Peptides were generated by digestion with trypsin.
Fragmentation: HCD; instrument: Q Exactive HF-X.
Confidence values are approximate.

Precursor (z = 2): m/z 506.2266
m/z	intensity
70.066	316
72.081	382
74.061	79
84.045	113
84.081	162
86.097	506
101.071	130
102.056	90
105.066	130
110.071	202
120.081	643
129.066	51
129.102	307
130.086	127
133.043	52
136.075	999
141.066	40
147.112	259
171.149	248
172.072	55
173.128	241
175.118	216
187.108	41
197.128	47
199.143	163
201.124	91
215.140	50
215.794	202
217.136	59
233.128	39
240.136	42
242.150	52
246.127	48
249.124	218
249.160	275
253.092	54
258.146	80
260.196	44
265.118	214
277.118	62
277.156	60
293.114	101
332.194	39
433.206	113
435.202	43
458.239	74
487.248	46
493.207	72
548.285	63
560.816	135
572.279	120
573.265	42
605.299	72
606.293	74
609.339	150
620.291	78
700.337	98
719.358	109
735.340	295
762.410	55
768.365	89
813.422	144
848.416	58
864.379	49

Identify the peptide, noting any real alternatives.
FEEIC[Carbamidomethyl]GEK - 0.99

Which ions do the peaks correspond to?
E-H2O immonium at 84.045 | K-NH3 immonium at 84.081 | L/I immonium at 86.097 | E immonium at 102.056 | F immonium at 120.081 | y1-H2O at 129.102 | y1-NH3 at 130.086 | C(cam) immonium at 133.043 | y1 at 147.112 | a2 at 249.124 | y2-H2O at 258.146 | b2 at 277.118 | y4 at 493.207 | y5 at 606.293 | y6 at 735.340 | y7 at 864.379

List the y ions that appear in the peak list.
y1, y4, y5, y6 and y7.